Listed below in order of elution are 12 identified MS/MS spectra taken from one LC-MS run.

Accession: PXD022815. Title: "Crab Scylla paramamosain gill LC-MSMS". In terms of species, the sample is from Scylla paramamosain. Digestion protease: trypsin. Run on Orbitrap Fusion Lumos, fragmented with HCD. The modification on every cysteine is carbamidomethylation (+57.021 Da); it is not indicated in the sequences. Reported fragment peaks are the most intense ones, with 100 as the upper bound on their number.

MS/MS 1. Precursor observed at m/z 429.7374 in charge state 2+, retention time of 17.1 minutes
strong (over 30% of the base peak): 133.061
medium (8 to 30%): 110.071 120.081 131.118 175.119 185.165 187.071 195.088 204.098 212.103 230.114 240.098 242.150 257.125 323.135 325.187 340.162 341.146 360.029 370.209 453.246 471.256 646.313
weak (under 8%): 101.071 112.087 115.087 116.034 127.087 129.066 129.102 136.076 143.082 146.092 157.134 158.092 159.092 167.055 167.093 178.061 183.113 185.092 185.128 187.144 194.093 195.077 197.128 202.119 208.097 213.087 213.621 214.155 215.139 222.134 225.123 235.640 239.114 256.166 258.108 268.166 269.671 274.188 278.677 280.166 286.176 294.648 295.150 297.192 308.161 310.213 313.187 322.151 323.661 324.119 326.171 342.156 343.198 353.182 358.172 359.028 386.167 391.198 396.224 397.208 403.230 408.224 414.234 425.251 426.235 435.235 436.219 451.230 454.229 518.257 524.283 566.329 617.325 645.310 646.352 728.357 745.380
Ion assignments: 242.150 b2+, 175.119 y1+, 101.071 Imm-Q, 225.123 b2-NH3+, 617.325 y5+, 274.188 y2+, 745.380 y6+, 403.230 y3+, 158.092 y1-NH3+, 518.257 y4+, 214.155 a2+, 728.357 y6-NH3+, 112.087 Imm-R-NH3
Candidate: LQVDEVR
Confidence: 0.90

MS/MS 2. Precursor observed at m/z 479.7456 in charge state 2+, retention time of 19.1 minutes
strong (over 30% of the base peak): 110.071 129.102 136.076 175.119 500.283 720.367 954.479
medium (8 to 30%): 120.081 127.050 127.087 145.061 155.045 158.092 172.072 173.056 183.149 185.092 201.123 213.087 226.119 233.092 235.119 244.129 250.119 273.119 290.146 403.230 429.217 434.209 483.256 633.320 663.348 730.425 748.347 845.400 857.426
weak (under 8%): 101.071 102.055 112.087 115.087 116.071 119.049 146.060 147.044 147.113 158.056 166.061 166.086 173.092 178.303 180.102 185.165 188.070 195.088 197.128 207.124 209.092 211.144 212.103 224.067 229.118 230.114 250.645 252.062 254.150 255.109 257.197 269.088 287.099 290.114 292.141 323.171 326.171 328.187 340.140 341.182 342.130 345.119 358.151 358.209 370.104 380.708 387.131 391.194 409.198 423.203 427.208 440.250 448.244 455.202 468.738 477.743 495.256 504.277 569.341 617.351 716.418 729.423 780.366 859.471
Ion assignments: 175.119 y1+, 748.347 y6+, 290.146 y2+, 633.320 y5+, 273.119 y2-NH3+, 158.092 y1-NH3+, 183.149 a2+, 244.129 y4-NH3++, 845.400 y7+, 326.171 b3+, 504.277 y4+, 112.087 Imm-R-NH3, 211.144 b2+, 391.194 y3+, 342.130 int. PDE, 423.203 y7++, 102.055 Imm-E
Candidate: IPDEITDR
Confidence: 0.99

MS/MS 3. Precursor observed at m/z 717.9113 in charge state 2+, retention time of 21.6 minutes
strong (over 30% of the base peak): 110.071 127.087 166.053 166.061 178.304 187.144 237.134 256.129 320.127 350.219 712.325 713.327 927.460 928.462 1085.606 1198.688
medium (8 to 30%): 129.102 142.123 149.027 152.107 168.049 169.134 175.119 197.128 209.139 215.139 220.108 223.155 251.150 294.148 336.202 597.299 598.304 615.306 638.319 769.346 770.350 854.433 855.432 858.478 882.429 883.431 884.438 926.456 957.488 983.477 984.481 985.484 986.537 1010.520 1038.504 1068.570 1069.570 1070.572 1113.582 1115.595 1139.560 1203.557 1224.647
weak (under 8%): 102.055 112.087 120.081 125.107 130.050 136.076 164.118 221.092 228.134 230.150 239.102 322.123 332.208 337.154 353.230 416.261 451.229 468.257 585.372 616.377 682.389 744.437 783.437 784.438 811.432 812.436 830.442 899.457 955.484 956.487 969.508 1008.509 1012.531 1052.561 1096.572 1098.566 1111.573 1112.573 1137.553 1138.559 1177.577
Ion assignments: 237.134 b2+, 1085.606 y10+, 350.219 b3+, 1198.688 y11+, 110.071 Imm-H, 175.119 y1+, 986.537 y9+, 1069.570 y10-NH3+ iso1, 209.139 a2+, 1068.570 y10-NH3+, 858.478 y8+, 332.208 b3-H2O+, 416.261 y4+, 744.437 y7+, 616.377 y6+, 969.508 y9-NH3+, 112.087 Imm-R-NH3
Candidate: VHIVQNQSLGLAR
Confidence: 0.99

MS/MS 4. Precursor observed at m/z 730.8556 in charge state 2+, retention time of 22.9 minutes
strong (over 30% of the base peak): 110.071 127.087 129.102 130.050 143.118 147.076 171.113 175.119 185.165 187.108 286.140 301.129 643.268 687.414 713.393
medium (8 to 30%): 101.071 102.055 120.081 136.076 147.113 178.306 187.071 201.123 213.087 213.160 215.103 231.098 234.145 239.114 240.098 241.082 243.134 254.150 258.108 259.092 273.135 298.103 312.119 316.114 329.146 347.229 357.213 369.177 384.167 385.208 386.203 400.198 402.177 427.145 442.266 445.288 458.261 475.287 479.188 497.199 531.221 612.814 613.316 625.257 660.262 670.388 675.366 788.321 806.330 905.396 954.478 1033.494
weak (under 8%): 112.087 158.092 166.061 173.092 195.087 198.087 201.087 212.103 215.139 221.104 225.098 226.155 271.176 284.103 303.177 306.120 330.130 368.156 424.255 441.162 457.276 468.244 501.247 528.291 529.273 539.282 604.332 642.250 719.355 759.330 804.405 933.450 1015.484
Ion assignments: 185.165 a2+, 129.102 y1-H2O+, 234.145 y2+, 213.160 b2+, 102.055 Imm-E, 675.366 y6+, 458.261 y4-NH3+, 101.071 Imm-Q, 347.229 y3+, 475.287 y4+, 147.113 y1+, 604.332 y5+, 933.450 y8+, 804.405 y7+, 457.276 y4-H2O+
Candidate: LVEGEEEAEQLSK
Confidence: 0.90

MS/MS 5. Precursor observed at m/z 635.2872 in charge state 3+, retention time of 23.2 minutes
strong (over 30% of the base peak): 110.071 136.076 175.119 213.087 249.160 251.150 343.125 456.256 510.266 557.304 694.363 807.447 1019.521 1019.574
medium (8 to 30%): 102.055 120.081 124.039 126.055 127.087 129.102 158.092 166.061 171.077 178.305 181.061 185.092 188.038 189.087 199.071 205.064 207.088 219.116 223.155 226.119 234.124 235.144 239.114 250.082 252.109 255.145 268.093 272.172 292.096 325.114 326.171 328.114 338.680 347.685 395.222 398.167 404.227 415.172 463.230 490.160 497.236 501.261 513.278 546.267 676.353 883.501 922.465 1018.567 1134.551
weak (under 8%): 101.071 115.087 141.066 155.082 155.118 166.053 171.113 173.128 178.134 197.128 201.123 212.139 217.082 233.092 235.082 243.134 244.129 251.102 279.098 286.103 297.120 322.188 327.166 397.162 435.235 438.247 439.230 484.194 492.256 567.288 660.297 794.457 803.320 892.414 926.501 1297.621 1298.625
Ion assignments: 456.256 y4+, 136.076 Imm-Y, 110.071 Imm-H, 557.304 y5+, 694.363 y6+, 510.266 y9++, 251.150 int. LH, 343.125 b4-H2O+, 807.447 y7+, 213.087 int. DP, 175.119 y1+, 1019.521 y9+, 501.261 y9-H2O++, 338.680 y6-H2O++, 255.145 y2-NH3+, 205.064 int. GM[Oxidation], 102.055 a1+, 223.155 int. LH-CO, 292.096 int. SGM[Oxidation], 490.160 b5-H2O+, 395.222 y7-H2O++, 328.114 int. DPD, 199.071 b2-H2O+, 239.114 int. HT, 189.087 a2+, 676.353 y6-H2O+, 185.092 int. PS, 272.172 y2+, 1134.551 y10+, 463.230 int. PDLH, 326.171 int. PDL, 922.465 y8+, 347.685 y6++, 404.227 y7++, 158.092 y1-NH3+, 286.103 b3-H2O+, 251.102 int. YD-CO, 217.082 b2+, 279.098 int. YD, 438.247 y4-H2O+, 439.230 y4-NH3+, 1298.625 y11+ iso1, 1297.621 y11+
Candidate: ESSGM[Oxidation]VYDPDLHTPSPR
Confidence: 0.99

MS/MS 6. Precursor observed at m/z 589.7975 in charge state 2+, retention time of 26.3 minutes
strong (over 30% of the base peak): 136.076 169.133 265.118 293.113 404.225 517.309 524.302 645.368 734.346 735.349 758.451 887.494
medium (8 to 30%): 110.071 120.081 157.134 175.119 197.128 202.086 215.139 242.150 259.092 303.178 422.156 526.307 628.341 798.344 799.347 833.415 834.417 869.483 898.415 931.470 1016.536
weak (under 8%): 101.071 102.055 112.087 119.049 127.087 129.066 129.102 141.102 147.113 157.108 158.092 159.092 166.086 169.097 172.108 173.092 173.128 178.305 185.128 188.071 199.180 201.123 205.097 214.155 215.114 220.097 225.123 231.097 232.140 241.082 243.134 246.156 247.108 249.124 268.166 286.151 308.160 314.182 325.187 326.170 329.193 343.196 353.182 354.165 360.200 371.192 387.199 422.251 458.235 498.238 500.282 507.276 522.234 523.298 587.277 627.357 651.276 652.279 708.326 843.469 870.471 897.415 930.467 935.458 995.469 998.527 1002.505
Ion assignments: 734.346 y6-CH4SO+, 175.119 y1+, 798.344 y6+, 120.081 Imm-F, 833.415 y7-CH4SO+, 157.134 a2+, 158.092 y1-NH3+, 587.277 y5-CH4SO+, 102.055 Imm-E, 458.235 y4-CH4SO+, 185.128 b2+, 651.276 y5+, 930.467 y8-CH4SO+, 522.234 y4+, 897.415 y7+, 329.193 y3-CH4SO+, 112.087 Imm-R-NH3, 246.156 y2+, 157.108 y1-H2O+
Candidate: IAPVFEEM[Oxidation]AR
Confidence: 0.90

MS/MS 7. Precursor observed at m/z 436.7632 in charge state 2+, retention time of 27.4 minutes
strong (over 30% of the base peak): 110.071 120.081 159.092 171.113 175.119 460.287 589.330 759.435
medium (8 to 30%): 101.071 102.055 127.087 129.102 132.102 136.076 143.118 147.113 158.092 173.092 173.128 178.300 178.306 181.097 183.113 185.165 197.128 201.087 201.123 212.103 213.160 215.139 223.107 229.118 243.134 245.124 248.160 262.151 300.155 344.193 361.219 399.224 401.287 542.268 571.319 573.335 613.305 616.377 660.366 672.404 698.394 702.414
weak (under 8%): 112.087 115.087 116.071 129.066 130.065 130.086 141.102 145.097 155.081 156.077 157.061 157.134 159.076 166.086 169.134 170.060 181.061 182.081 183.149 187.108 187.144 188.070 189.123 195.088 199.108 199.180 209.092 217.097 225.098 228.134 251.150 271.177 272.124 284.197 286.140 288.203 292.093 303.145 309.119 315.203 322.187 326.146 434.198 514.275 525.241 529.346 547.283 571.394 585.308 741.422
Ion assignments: 759.435 y7+, 175.119 y1+, 460.287 y4+, 589.330 y5+, 171.113 b2+, 143.118 a2+, 300.155 int. GLE, 245.124 y2-NH3+, 361.219 y3+, 702.414 y6+, 102.055 Imm-E, 158.092 y1-NH3+, 399.224 int. GLEV, 262.151 y2+, 571.319 y5-H2O+, 344.193 y3-NH3+, 112.087 Imm-R-NH3, 741.422 y7-H2O+, 284.197 b3+
Candidate: IGLEVVSR
Confidence: 0.99

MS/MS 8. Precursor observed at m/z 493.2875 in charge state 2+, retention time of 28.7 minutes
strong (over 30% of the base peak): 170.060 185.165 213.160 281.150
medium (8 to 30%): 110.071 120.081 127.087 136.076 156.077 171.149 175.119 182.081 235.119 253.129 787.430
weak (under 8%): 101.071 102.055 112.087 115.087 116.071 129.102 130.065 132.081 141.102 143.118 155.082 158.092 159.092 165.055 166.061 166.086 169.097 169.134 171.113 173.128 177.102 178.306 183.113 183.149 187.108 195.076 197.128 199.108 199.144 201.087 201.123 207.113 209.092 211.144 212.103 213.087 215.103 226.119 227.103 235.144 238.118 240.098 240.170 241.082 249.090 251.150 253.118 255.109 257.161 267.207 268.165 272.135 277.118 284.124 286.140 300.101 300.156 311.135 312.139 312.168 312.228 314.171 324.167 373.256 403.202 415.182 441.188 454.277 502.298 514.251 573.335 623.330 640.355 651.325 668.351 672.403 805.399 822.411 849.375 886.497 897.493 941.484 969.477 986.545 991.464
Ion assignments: 787.430 y7+, 171.149 a2+, 175.119 y1+, 573.335 y5+, 672.403 y6+, 199.144 b2+, 314.171 b3+, 886.497 y8+, 102.055 Imm-E, 502.298 y4+, 257.161 y2-NH3+, 373.256 y3+, 158.092 y1-NH3+, 112.087 Imm-R-NH3
Candidate: VVDVAEVVR
Confidence: 0.90

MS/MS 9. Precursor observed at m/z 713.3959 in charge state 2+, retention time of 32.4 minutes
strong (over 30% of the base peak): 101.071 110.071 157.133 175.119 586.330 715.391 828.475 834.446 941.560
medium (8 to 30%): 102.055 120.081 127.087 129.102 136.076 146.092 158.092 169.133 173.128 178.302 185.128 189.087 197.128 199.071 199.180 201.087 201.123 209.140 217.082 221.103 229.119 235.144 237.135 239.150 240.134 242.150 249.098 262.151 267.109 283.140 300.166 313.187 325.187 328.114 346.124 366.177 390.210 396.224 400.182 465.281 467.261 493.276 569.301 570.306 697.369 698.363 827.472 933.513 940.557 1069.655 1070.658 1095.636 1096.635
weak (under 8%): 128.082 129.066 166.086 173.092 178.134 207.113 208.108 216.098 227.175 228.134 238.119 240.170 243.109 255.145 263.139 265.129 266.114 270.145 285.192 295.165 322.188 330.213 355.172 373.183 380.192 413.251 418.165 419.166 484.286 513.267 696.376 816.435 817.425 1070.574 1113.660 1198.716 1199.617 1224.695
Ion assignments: 834.446 y7+, 110.071 Imm-H, 101.071 Imm-Q, 175.119 y1+, 933.513 y8+, 199.180 a2+, 465.281 a4+, 467.261 y8++, 120.081 Imm-F, 493.276 b4+, 102.055 Imm-E, 158.092 y1-NH3+, 1070.574 y9+, 227.175 b2+, 1199.617 y10+, 817.425 y7-NH3+, 816.435 y7-H2O+, 322.188 y2+
Candidate: LLEHVPSSQIFR
Confidence: 0.99

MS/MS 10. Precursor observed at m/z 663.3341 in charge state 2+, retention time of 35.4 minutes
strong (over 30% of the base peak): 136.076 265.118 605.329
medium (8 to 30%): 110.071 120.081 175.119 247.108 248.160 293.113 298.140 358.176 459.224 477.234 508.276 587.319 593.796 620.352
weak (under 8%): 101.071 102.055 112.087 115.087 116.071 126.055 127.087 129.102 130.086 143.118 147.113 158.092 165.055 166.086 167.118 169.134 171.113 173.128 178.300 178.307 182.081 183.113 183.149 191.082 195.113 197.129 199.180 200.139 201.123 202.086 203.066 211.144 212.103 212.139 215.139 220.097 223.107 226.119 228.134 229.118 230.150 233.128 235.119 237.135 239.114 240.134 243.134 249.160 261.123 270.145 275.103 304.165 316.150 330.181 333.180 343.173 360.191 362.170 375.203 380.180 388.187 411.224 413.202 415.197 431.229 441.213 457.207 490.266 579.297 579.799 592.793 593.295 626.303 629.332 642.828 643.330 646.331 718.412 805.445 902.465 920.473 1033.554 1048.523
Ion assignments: 605.329 y5+, 265.118 a2+, 136.076 Imm-Y, 508.276 y4+, 587.319 y5-H2O+, 298.140 int. IDS-H2O, 358.176 int. PPY, 293.113 b2+, 248.160 y2+, 459.224 int. PPYT, 229.118 int. ID, 920.473 y8+, 129.102 y1-H2O+, 275.103 b2-H2O+, 411.224 y3+, 316.150 int. IDS, 261.123 int. PY, 201.123 int. SL, 362.170 int. PYT, 195.113 int. PP, 233.128 int. PY-CO, 203.066 int. DS, 147.113 y1+, 183.149 int. LP-CO, 230.150 y2-H2O+, 805.445 y7+, 102.055 a1+, 211.144 int. LP, 388.187 b3-H2O+, 718.412 y6+, 167.118 int. PP-CO, 490.266 y4-H2O+, 173.128 int. SL-CO, 183.113 int. SL-H2O, 902.465 y8-H2O+, 413.202 int. DSLP, 1033.554 y9+, 130.086 y1-NH3+
Candidate: EYIDSLPPYTK
Confidence: 0.99

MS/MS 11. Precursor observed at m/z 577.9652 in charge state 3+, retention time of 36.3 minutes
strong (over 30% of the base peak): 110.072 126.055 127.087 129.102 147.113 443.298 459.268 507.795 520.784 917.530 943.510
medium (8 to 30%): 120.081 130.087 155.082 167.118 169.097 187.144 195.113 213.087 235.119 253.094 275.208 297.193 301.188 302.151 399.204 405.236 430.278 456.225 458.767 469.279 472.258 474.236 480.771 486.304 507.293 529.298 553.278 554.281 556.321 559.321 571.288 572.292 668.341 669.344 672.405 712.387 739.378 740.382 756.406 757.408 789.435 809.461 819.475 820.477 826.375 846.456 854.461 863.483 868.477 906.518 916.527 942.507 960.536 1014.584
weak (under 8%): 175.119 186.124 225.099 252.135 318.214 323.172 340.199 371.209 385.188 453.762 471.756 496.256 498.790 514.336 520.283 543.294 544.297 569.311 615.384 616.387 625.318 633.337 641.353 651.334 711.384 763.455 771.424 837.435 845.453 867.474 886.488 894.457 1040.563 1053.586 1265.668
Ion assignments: 110.072 Imm-H, 672.405 y6+, 187.144 a2+, 906.518 y8+, 572.292 parent-NH3+++, 559.321 y5+, 120.081 Imm-F, 430.278 y4+, 405.236 y7++, 809.461 y7+, 826.375 b7+, 175.119 y1+, 453.762 y8++, 1265.668 y11+, 1053.586 y9+, 633.337 y11++
Candidate: TLDHPDFPHLEVGVR
Confidence: 0.90

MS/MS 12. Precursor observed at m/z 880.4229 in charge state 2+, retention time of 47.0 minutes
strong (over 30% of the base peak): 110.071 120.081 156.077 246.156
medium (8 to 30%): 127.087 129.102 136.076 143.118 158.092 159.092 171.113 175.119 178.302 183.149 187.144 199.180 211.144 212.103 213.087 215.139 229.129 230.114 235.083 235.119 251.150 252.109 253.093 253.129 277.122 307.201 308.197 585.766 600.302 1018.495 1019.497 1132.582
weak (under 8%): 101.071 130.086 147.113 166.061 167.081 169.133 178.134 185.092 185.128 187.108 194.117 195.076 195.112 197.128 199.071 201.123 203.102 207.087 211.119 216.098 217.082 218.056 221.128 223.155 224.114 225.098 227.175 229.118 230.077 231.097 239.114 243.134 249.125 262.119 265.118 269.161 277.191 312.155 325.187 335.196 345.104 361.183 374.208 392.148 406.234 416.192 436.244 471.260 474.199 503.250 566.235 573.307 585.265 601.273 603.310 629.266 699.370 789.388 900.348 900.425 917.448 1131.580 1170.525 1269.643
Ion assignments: 110.071 Imm-H, 246.156 y2+, 120.081 Imm-F, 175.119 y1+, 1019.497 y8+ iso1, 1018.495 y8+, 213.087 b2-H2O+, 159.092 Imm-W, 158.092 y1-NH3+, 229.129 y2-NH3+, 1131.580 y9+, 361.183 y3+, 101.071 Imm-Q, 789.388 y6+, 917.448 y7+, 203.102 a2+, 601.273 a5+, 603.310 y5+, 629.266 b5+, 474.199 b4-H2O+, 231.097 b2+, 416.192 int. TQW, 900.425 y7-NH3+
Candidate: ETFNHLTQWLEDAR
Confidence: 0.99